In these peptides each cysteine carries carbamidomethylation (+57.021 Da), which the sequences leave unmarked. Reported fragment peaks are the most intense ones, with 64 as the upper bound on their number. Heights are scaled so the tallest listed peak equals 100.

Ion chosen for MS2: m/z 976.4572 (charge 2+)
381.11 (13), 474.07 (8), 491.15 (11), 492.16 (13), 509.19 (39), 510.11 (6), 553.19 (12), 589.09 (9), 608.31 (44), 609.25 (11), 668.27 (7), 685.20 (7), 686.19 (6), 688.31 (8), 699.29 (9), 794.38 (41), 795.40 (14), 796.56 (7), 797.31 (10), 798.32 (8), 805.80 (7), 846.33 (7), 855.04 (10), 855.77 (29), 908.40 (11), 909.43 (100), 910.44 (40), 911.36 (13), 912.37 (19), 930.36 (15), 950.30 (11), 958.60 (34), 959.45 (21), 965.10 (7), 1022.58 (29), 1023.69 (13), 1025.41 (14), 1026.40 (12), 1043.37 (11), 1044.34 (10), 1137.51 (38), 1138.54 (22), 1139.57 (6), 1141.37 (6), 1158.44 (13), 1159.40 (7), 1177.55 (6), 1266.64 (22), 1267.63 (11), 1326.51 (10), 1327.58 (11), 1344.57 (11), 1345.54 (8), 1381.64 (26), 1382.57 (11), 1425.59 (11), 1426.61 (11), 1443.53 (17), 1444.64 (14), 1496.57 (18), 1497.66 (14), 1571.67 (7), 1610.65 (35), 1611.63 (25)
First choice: ELVNDDEDIDWVQTEK(+4.03)
ID confidence: confident
Formula: C83H122[2H]4N20O34 | Precursor mass error: +0.1 ppm | Explained intensity: 78% | From protein: Protein kinase C iota type (PRKCI, P41743) | Location: 288-303 | Residues whose order the peaks leave open: E1-V3, T14-K16
Peak assignments: 909.43 y7; 608.31 y5; 794.38 y6; 910.44 y7 M+1; 509.19 y4; 1137.51 y9; 1610.65 y13; 1022.58 y8; 1381.64 y11; 1611.63 y13 M+1; 1138.54 y9 M+1; 1266.64 y10; 912.37 b8-H2O or y15++; 1496.57 y12; 1443.53 b12; 930.36 b8; 1025.41 b9-H2O; 795.40 y6 M+1; 1444.64 b12 M+1; 1497.66 y12 M+1; 1158.44 b10; 381.11 y3; 1023.69 y8 M+1; 492.16 y4-NH3; 553.19 b5-H2O; 1267.63 y10 M+1; 1344.57 b11; 491.15 y4-H2O; 1426.61 b12-NH3; 1425.59 b12-H2O; 1382.57 y11 M+1; 609.25 y5 M+1; 1327.58 b11-NH3; 1043.37 b9; 797.31 b7-H2O; 1326.51 b11-H2O; 1345.54 b11 M+1; 1159.40 b10 M+1; 1571.67 b13; 846.33 y14-H2O++; 805.80 y13++; 668.27 b6-H2O; 1141.37 b10-NH3; 510.11 y4 M+1

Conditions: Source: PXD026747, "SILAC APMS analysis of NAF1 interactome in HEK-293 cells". In terms of species, the sample is from Homo sapiens. Sample conditions: strain: Flp-In T-REx 293; material: cells; time: 3 h induction. The digestion used trypsin. Source instrument: LTQ Orbitrap Elite. Fragment m/z values are accurate only to about 0.5.